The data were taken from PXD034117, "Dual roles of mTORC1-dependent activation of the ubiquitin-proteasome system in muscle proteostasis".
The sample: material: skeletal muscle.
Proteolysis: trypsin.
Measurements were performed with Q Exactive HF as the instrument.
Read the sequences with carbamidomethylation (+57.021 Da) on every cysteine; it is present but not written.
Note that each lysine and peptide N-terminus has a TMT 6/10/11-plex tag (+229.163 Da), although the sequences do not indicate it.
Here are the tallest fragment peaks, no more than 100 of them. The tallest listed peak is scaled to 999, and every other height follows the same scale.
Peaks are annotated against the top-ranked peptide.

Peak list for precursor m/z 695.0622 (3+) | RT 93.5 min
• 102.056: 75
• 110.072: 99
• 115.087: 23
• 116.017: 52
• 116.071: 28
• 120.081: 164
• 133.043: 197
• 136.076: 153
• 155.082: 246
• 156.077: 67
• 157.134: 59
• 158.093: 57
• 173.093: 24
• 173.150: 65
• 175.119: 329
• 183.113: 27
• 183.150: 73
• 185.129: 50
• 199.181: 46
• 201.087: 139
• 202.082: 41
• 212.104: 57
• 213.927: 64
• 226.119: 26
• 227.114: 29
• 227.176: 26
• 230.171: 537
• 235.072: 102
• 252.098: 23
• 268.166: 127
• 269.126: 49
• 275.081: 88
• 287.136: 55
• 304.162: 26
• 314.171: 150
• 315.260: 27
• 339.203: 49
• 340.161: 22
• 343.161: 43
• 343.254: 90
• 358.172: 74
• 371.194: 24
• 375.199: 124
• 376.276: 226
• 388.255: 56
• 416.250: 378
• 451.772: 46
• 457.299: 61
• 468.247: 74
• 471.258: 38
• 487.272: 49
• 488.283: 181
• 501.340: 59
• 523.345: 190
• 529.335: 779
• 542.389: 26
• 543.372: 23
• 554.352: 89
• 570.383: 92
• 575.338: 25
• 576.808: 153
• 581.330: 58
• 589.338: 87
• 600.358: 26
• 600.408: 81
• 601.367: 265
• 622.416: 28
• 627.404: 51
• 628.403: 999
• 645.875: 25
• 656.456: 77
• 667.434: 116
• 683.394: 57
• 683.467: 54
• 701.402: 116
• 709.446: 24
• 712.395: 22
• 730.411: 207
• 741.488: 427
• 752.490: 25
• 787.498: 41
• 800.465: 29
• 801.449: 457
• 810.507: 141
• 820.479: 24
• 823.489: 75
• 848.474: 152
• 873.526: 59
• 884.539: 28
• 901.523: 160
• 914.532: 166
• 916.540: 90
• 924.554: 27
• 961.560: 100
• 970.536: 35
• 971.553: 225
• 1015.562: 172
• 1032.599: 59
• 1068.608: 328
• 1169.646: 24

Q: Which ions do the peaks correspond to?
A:
175.119 → y1
304.162 → y2
375.199 → y3
488.283 → y4
601.367 → y5
730.411 → y6
801.449 → y7
914.532 → y8
971.553 → y9
1068.608 → y10
416.250 → b1
529.335 → b2
628.403 → b3
741.488 → b4
901.523 → b5
1015.562 → b6
1169.646 → b8
158.093 → y1-NH3
287.136 → y2-NH3
358.172 → y3-NH3
471.258 → y4-NH3
712.395 → y6-H2O
388.255 → a1
501.340 → a2
600.408 → a3
873.526 → a5
155.082 → int PG
157.134 → int LA-CO
173.093 → int AE-CO
185.129 → int LA
199.181 → int II-CO
201.087 → int AE
212.104 → int NP
227.176 → int II
268.166 → int PGL
269.126 → int NPG
275.081 → int CN
314.171 → int LAE
339.203 → int PGLA
371.194 → int GLAE
468.247 → int PGLAE
581.330 → int PGLAEI
102.056 → E immonium
133.043 → C(cam) immonium
230.171 → intact tag

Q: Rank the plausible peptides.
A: WLVLCNPGLAEIIAER
Assignment confidence: 99%

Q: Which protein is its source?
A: Glycogen phosphorylase, muscle form (PYGM, P00489, Oryctolagus cuniculus), residues 492 to 507.

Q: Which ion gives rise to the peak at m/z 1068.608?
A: The peak at m/z 1068.608 is the ion y10, which here means the last 10 residues (PGLAEIIAER), charge 1+.

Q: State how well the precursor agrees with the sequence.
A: Referenced to the computed m/z of 695.0572, the error is +7.1 ppm.